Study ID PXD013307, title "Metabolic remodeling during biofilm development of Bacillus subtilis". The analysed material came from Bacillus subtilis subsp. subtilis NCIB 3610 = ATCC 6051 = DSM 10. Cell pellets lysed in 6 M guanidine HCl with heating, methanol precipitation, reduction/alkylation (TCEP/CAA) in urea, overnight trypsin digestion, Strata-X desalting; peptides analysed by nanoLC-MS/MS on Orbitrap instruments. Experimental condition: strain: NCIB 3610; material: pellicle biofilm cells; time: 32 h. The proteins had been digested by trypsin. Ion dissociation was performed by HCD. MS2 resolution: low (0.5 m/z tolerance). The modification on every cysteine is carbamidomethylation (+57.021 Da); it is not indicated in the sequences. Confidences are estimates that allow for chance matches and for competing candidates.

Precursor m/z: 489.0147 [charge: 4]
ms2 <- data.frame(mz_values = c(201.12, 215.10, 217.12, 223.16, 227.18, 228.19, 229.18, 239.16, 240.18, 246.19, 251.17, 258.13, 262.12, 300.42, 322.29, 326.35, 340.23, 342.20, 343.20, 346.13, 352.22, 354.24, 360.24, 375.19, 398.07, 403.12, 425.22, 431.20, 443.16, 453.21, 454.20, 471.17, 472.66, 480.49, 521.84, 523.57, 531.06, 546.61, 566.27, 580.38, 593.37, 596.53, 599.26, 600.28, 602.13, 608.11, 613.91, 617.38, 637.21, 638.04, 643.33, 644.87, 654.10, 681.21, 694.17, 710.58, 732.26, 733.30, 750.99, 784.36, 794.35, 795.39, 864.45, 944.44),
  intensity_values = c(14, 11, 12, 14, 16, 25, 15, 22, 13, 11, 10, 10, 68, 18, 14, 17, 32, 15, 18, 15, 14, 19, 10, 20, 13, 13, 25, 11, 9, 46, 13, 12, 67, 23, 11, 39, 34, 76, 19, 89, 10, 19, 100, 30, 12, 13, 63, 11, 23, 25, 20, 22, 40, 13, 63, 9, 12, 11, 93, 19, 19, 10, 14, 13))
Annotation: none
Peptide candidates: no peptide assigned
Neutral mass: 1952.030 Da